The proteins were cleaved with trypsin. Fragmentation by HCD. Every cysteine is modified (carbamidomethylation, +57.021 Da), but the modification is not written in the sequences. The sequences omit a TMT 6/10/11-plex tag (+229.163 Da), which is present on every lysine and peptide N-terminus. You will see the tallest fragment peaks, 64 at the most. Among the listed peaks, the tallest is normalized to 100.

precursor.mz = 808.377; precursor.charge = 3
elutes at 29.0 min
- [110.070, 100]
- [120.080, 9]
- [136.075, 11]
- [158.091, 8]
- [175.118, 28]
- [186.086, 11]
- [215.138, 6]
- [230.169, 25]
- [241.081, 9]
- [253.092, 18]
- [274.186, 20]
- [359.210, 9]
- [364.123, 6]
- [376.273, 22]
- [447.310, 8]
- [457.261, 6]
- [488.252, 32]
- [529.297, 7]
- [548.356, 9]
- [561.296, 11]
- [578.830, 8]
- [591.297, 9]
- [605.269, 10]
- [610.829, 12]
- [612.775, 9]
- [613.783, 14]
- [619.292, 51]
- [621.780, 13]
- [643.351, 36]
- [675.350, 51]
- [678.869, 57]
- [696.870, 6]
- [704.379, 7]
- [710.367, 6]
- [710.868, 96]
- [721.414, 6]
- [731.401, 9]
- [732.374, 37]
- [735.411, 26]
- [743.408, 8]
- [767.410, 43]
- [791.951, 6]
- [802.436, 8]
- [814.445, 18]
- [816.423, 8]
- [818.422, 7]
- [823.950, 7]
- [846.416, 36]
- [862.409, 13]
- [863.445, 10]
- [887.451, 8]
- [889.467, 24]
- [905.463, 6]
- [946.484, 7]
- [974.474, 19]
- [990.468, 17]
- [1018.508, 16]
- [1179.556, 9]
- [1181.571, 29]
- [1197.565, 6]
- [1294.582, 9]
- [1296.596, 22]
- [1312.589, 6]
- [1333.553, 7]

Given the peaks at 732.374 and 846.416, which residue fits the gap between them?
A gap of 114.042 fits asparagine (N), residue mass 114.043.

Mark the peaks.
y1 +R: 175.118
y2 +V: 274.186
y6: 731.401
y7 +A: 802.436
y8 +S: 889.467
y9 +E: 1018.508
y10 +Y: 1181.571
y11 +D: 1296.596
b1 +E: 359.210
b2 +E: 488.252
b3 +M: 619.292
b4 +L: 732.374
b5 +N: 846.416
b6 +Q: 974.474
b8^2 +H(ox)D: 621.780
y1-NH3: 158.091
b8-H2O^2: 612.775
a4: 704.379
a5: 818.422
a6: 946.484
imm H: 110.070
imm Y: 136.075
cleaved tag: 230.169

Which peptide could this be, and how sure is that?
EEMLNQH(ox)DYESASLQEVR - 95%

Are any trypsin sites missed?
None were missed.